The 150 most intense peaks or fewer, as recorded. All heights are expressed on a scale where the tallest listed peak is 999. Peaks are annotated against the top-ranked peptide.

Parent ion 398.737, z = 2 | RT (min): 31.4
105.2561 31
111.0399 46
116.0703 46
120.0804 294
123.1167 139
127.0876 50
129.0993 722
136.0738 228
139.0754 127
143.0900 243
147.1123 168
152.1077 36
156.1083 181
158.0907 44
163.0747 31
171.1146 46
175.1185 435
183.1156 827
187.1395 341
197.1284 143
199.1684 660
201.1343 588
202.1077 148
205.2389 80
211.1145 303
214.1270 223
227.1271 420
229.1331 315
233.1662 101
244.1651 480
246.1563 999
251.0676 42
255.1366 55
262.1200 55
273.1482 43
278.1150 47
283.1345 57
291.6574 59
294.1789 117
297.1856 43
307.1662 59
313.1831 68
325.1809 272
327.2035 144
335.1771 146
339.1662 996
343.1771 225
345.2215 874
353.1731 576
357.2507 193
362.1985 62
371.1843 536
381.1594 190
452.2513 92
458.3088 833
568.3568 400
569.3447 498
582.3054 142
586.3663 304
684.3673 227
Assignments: y1 +R at 175.1185, y2 +A at 246.1563, y3 +V at 345.2215, y4 +L at 458.3088, y5 +Q at 586.3663, b3 +(-17.03)-QVQ at 339.1662, b4 +L at 452.2513, y1-NH3 at 158.0907, y5-NH3 at 569.3447, a2 at 183.1156
Possible sequences:
1) (-17.03)-QVQLVAR [confident]
Modifications: cyclisation to pyroglutamate on the N-terminus | Calculated mass: 795.4603 Da | Share of listed intensity explained: 37% | Neutral mass: 795.459 Da | Order taken from the database: Q1-V2

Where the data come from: The peptides come from proteins digested with trypsin.